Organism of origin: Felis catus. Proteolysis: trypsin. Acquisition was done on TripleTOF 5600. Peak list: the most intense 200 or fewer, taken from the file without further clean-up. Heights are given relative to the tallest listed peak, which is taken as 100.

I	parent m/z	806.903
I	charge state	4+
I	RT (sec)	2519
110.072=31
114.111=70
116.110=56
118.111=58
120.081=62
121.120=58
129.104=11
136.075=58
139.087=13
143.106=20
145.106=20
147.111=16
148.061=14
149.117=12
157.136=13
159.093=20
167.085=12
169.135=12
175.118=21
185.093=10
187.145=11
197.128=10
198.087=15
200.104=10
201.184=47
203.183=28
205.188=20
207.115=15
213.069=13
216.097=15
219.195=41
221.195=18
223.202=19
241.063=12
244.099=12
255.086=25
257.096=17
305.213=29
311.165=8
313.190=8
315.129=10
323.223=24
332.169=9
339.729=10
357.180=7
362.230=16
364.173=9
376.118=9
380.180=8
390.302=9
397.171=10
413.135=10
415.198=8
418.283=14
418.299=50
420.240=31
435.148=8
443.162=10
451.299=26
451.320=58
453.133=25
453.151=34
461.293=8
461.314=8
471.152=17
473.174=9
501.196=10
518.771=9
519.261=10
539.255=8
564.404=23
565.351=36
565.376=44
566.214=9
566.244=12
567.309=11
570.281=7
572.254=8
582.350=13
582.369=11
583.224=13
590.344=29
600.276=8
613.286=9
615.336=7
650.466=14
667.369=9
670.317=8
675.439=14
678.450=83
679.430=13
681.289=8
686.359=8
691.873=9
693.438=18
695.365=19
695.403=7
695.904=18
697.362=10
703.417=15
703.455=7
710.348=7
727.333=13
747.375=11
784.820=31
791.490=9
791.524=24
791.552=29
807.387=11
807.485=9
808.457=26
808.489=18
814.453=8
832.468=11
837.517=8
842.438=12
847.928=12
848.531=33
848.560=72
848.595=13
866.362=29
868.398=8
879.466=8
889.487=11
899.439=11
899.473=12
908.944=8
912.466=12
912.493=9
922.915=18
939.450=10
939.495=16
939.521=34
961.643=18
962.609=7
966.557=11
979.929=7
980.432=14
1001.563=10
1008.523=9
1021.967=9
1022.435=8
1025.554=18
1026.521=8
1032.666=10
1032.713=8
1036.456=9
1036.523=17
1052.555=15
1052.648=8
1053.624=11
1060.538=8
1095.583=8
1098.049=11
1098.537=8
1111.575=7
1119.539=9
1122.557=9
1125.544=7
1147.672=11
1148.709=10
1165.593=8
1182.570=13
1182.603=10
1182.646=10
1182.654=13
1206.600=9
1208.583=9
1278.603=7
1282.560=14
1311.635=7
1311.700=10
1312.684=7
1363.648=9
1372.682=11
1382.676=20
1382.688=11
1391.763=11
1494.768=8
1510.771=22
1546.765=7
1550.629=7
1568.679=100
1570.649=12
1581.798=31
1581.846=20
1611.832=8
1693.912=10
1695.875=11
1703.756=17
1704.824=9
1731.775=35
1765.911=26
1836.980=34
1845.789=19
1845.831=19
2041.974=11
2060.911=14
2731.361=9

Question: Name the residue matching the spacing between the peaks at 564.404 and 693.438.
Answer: The peaks are 129.034 apart, matching glutamate (E) with residue mass 129.043.

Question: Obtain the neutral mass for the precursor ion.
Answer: 3223.583 Da, found by subtracting 1.00728 from the m/z and multiplying the difference by 4.

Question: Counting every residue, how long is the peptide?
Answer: Residue count: 22.

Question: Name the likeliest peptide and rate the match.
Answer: [iTRAQ8plex]-DFQFGHMDGNDYINTLLMDELK[iTRAQ8plex]
Conf.: 0.99

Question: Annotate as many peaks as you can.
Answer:
| m/z | ion |
|---|---|
| 110.072 | imm(H) |
| 114.111 | reporter ion |
| 116.110 | reporter ion |
| 118.111 | reporter ion |
| 121.120 | reporter ion |
| 136.075 | imm(Y) |
| 305.213 | cleaved tag |
| 376.118 | MDE internal |
| 420.240 | b(1) |
| 451.320 | y(1) |
| 518.771 | b(6)^2+ |
| 564.404 | y(2) |
| 567.309 | b(2) |
| 667.369 | a(3) |
| 670.317 | b(9)^2+ |
| 675.439 | y(3)-H2O |
| 693.438 | y(3) |
| 695.365 | b(3) |
| 727.333 | b(10)^2+ |
| 842.438 | b(4) |
| 866.362 | b(12)^2+ |
| 899.473 | b(5) |
| 922.915 | b(13)^2+ |
| 939.521 | y(5) |
| 979.929 | b(14)^2+ |
| 980.432 | b(14)^2+ isotope |
| 1008.523 | a(6) |
| 1021.967 | b(15)-NH3^2+ |
| 1036.523 | b(6) |
| 1147.672 | y(7)-H2O |
| 1282.560 | b(8) |
| 1568.679 | b(11) |
| 1703.756 | a(12) |
| 1731.775 | b(12) |